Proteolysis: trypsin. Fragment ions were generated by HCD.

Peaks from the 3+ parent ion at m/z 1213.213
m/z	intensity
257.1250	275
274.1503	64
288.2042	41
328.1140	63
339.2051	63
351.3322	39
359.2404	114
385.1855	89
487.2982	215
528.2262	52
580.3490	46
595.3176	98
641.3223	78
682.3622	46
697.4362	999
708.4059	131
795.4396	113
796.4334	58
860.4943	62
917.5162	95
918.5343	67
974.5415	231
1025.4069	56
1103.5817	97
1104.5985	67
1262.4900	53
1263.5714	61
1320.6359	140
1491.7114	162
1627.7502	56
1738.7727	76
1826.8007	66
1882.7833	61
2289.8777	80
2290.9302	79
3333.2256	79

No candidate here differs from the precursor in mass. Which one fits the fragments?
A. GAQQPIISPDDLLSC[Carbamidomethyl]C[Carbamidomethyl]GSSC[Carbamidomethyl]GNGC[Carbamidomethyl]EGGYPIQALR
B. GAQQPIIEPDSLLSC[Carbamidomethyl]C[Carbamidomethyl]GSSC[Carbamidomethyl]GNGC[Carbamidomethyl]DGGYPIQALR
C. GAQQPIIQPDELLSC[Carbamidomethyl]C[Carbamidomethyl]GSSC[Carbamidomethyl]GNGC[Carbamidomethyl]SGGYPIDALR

Option A. Matches among the b and y ions: 18 for A, 11 for B and 6 for C.

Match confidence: secure
Peaks accounted for:
y2	288.2042
y3	359.2404
y4	487.2982
y6	697.4362
y7	860.4943
y8	917.5162
y9	974.5415
y10	1103.5817
y12	1320.6359
y14	1491.7114
y16	1738.7727
y18	1882.7833
y21	2289.8777
b3	257.1250
b4	385.1855
b6	595.3176
b7	708.4059
b8	795.4396
int PDD	328.1140
int QPI	339.2051